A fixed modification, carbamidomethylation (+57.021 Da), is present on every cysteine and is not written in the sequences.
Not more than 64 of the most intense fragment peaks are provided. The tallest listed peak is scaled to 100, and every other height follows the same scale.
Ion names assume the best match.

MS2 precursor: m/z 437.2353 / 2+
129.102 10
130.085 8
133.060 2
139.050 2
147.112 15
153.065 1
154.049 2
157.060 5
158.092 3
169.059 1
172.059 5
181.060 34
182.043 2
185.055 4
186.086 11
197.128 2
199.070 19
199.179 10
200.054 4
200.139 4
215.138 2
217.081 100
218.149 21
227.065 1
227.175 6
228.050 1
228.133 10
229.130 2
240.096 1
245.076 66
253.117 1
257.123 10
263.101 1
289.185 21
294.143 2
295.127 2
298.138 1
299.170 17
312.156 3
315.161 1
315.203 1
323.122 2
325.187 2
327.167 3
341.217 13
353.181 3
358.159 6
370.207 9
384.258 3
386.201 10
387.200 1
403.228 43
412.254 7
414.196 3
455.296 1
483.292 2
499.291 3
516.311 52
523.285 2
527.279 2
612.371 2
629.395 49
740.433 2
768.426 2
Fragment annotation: y1 +K at 147.112, y2 +A at 218.149, y3 +A at 289.185, y4 +N at 403.228, y5 +I at 516.311, y6 +L at 629.395, y6^2+ at 315.203, b2 +DE at 245.076, b3 +L at 358.159, y1-18 at 129.102, y1-17 at 130.085, y2-18 at 200.139, y4-17 at 386.201, y6-17 at 612.371, y7-18 at 740.433, b2-18 at 227.065, a2 at 217.081, int. NA-28 at 158.092, int. NA at 186.086, int. LI-28 at 199.179, int. LI at 227.175, int. IN at 228.133, int. NAA at 257.123, int. INA at 299.170, int. LIN at 341.217, int. INAA at 370.207, int. LINA at 412.254
Potential peptides:
1. DELINAAK: near certain
Elemental formula: C37H64N10O14; Organism: Homo sapiens; Neutral mass: 872.456 Da; Stretches of unproven order: D1-E2

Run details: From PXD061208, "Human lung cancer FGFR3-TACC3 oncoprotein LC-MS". The sample analysed here came from Homo sapiens. Sample details: strain: A549; material: cell lysate immunoprecipitate; genotype: FGFR3 overexpression; extract: anti-FLAG immunoprecipitation. enzyme=trypsin. Instrument: Orbitrap Exploris 480, HCD.